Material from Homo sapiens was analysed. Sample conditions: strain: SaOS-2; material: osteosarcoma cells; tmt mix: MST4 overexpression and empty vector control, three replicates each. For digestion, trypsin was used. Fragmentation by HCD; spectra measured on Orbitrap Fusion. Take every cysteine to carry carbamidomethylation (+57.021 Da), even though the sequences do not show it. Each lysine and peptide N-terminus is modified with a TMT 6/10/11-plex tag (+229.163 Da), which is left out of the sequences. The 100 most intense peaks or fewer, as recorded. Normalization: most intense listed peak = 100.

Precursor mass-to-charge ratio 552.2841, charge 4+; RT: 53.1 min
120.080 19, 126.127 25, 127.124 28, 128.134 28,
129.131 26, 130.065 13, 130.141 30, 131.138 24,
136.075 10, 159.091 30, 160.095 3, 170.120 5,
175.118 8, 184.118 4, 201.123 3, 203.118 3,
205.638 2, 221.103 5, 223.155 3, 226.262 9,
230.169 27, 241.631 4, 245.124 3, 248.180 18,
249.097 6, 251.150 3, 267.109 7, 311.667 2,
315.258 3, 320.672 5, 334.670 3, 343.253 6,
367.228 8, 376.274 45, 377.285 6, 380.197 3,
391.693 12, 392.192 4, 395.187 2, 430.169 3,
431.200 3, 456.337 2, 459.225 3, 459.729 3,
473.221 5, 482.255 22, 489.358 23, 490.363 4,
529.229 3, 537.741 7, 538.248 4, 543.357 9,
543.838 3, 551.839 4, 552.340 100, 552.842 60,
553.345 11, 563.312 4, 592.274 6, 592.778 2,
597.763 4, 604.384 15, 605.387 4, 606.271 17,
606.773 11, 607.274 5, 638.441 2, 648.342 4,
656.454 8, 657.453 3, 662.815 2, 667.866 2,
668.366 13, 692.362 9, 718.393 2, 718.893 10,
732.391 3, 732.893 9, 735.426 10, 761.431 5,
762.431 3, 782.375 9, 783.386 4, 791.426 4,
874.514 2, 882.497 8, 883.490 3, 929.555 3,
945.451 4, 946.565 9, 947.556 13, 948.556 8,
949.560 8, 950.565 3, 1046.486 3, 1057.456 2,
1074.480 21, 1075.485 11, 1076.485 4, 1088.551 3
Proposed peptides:
* HDWNYEHLFMDIK	0.99
Mods: only the fixed ones; Mass error: -0.5 ppm; Matched intensity: 55%; Residues whose order the peaks leave open: none
Interpreted peaks: {"120.080": "imm(F)", "126.127": "reporter", "127.124": "reporter", "128.134": "reporter", "129.131": "reporter", "130.141": "reporter", "131.138": "reporter", "136.075": "imm(Y)", "159.091": "imm(W)", "160.095": "imm(W) iso1", "184.118": "b1++", "223.155": "int(HL-CO)", "230.169": "tag ion", "241.631": "b2++", "249.097": "int(EH-H2O)", "251.150": "int(HL)", "267.109": "int(EH)", "334.670": "b3++", "367.228": "b1", "376.274": "y1", "391.693": "b4++", "392.192": "b4++ iso1", "430.169": "int(YEH)", "473.221": "b5++", "482.255": "b2", "489.358": "y2", "490.363": "y2 iso1", "529.229": "b6-NH3++", "537.741": "b6++", "538.248": "b6++ iso1", "597.763": "b7-NH3++", "604.384": "y3", "605.387": "y3 iso1", "606.271": "b7++", "606.773": "b7++ iso1", "607.274": "b7++ iso2", "662.815": "b8++", "718.393": "y4-NH3", "735.426": "y4", "782.375": "b4", "882.497": "y5", "1046.486": "a6", "1057.456": "b6-NH3", "1074.480": "b6", "1075.485": "b6 iso1", "1076.485": "b6 iso2"}